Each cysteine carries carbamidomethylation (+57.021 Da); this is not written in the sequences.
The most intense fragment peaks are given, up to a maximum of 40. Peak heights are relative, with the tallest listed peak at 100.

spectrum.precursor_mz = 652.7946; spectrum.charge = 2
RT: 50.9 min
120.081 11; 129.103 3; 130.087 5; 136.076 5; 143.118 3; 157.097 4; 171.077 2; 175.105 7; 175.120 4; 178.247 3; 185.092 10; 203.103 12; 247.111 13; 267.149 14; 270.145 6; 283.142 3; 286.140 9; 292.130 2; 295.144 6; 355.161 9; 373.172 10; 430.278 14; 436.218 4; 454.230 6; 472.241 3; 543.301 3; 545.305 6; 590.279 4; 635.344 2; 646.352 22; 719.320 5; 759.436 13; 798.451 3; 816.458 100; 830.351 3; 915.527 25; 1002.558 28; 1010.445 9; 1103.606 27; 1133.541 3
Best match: FFYQEGGDKDV [0.90]
Mods: none
Backbone bonds with an ion: 3 of 10
Precursor neutral mass: 1303.575 Da
Residues the ladder does not order: Y3-Q4, G6-V11
Peak labels:
m/z 120.081: Imm-F
m/z 136.076: Imm-Y
m/z 267.149: a2
m/z 295.144: b2
m/z 590.279: y6
m/z 719.320: y7
m/z 830.351: y8-NH3
m/z 1010.445: y9
Probably mixed in: TTTSVGLTDALAR/2 at m/z 653.35, with y1 175.120, b2 203.103, y4 430.278, y5 545.305, y6 646.352, y7 759.436, y8 816.458, y9 915.527, y10 1002.558, y11 1103.606

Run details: Species sampled: Moorella thermoacetica ATCC 39073. Sample details: strain: ATCC 39073. Protein digestion was performed with trypsin. Note that the data were acquired on Orbitrap Fusion Lumos with HCD fragmentation.